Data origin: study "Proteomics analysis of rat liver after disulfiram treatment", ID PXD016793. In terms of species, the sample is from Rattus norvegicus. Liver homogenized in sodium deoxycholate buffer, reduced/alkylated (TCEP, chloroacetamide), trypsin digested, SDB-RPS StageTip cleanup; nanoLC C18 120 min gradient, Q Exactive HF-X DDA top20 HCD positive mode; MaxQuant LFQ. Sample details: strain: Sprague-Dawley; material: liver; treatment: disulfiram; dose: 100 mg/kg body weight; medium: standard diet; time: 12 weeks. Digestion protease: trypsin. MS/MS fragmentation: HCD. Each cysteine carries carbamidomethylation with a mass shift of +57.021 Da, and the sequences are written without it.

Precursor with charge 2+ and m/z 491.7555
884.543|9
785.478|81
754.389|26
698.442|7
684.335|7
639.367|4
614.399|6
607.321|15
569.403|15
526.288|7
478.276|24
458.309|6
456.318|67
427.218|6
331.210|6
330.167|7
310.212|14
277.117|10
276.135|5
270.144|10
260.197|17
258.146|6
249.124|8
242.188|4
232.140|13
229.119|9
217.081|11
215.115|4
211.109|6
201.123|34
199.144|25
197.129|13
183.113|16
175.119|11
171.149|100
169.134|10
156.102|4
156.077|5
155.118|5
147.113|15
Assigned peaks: {"175.12": "y1+", "201.12": "a2+", "211.11": "b2-H2O+", "215.12": "y2-NH3+", "229.12": "b2+", "232.14": "y2+", "331.21": "y3+", "478.28": "y4+", "607.32": "y5+", "754.39": "y6+"}
Potential peptides:
1. EVFEFVGR - 0.99
Monoisotopic mass: 981.4920 Da
Matched intensity: 23%
Backbone bonds with an ion: 6 of 7
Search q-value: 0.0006
Residues the ladder does not order: E1-V2